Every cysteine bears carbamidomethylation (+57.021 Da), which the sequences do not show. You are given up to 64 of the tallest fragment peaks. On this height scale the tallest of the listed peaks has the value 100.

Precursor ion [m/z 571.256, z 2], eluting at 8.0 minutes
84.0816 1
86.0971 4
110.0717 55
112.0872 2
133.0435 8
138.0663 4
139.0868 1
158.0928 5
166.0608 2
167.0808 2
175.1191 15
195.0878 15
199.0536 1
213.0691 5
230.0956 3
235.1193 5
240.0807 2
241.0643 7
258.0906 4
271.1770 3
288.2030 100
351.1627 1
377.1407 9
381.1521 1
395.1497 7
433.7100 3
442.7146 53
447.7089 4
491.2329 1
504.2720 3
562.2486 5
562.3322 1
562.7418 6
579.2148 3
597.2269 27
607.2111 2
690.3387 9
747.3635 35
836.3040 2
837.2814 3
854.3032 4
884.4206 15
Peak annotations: y2 at 288.2030 | imm(H) at 110.0717 | y8²⁺ at 442.7146 | y7 at 747.3635 | HG internal at 195.0878 | y1 at 175.1191 | y8 at 884.4206 | y6 at 690.3387 | b3-H2O at 377.1407 | a1 at 133.0435 | b3 at 395.1497 | precursor-NH3²⁺ at 562.7418 | y1-NH3 at 158.0928 | PH internal at 235.1193 | precursor-H2O²⁺ at 562.2486 | b8 at 854.3032 | imm(L/I) at 86.0971 | b2 at 258.0906 | a2 at 230.0956 | y8-H2O²⁺ at 433.7100 | y2-NH3 at 271.1770 | y4 at 504.2720 | b8-H2O at 836.3040 | b2-H2O at 240.0807 | imm(R-NH3) at 112.0872 | HGGE internal at 381.1521
ID: CPHGGETDLR
Estimated confidence: 99%
Modified residues: only the fixed ones
Chemical formula: C45H72N16O17S
Monoisotopic mass: 1140.4982 Da
Explained intensity: 85%
Backbone bonds with an ion: 6 of 9
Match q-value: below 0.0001
From protein: Transcriptional regulator MrpC (mrpC, Q1D244)
Taxon: Myxococcus xanthus

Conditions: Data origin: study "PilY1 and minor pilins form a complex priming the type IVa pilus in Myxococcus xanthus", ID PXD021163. Sample organism: Myxococcus xanthus DK 1622. Digestion of the proteins employed trypsin. Spectra were acquired on Q Exactive.